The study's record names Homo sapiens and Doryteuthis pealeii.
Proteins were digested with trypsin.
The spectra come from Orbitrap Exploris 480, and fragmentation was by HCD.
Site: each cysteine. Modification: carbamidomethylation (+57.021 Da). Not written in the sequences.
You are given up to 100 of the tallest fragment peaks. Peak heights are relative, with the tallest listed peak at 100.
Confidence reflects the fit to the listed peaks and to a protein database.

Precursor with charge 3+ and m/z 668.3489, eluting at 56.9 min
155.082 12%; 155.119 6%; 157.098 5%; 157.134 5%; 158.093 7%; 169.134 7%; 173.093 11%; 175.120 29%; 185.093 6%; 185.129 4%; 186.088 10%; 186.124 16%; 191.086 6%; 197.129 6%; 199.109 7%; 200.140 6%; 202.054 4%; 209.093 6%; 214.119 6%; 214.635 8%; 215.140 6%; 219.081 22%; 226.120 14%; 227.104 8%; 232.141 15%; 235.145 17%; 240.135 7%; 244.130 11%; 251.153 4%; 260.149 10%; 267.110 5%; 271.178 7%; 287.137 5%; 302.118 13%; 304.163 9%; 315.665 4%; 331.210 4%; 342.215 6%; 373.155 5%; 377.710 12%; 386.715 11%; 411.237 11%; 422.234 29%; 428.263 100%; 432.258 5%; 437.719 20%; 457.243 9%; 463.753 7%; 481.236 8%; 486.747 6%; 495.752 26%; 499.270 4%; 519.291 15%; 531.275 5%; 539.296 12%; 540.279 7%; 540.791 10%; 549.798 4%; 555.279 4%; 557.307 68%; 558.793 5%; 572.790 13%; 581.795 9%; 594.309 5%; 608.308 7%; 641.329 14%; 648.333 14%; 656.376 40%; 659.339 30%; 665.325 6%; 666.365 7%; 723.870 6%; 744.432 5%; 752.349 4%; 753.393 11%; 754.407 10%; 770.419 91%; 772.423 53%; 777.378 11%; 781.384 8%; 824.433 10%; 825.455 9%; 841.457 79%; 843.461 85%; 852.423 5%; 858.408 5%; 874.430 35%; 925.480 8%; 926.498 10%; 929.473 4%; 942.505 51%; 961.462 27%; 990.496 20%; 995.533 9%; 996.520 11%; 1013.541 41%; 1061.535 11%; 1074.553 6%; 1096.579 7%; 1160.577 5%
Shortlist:
- KAAADTTLAM(ox)ATANVEPVGR	90%
Modified residues: oxidation on M10 | Calculated monoisotopic mass: 2002.0153 Da | Precursor error: +4.8 ppm | Share of listed intensity explained: 80% | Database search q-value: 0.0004 | Measured neutral mass: 2002.025 Da | Stretches of unproven order: K1-A2
Peak annotations: int. AT-H2O = 155.082, int. VG = 157.098, int. LA-CO = 157.134, y1-NH3 = 158.093, int. PV-CO = 169.134, int. AT = 173.093, y1 = 175.120, int. LA = 185.129, int. AN = 186.088, int. NV-CO = 186.124, int. AM(ox)-CO = 191.086, int. PV = 197.129, int. EP-CO = 199.109, b2 = 200.140, int. EP-H2O = 209.093, int. NV = 214.119, y4++ = 214.635, int. TL = 215.140, int. AM(ox) = 219.081, int. ATA-H2O = 226.120, int. EP = 227.104, y2 = 232.141, int. ATA = 244.130, b3 = 271.178, int. TAN = 287.137, y3 = 331.210, b4 = 342.215, b8-H2O++ = 377.710, b8++ = 386.715, y4-NH3 = 411.237, b9++ = 422.234, y4 = 428.263, b5 = 457.243, b10-H2O++ = 486.747, b10++ = 495.752, b11++ = 531.275, y5-H2O = 539.296, b6-H2O = 540.279, y5 = 557.307, b12-H2O++ = 572.790, b12++ = 581.795, b13-H2O++ = 608.308, b7-H2O = 641.329, y6 = 656.376, b7 = 659.339, b14-H2O++ = 665.325, b15++ = 723.870, a8 = 744.432, y7-NH3 = 753.393, b8-H2O = 754.407, y7 = 770.419, b8 = 772.423, y8-NH3 = 824.433, b9-H2O = 825.455, y8 = 841.457, b9 = 843.461, y9-NH3 = 925.480, b10-CH4SO = 926.498, y9 = 942.505, b10 = 990.496, y10-H2O = 995.533, y10-NH3 = 996.520, y10 = 1013.541, b11 = 1061.535, y11-CH4SO = 1096.579, y11 = 1160.577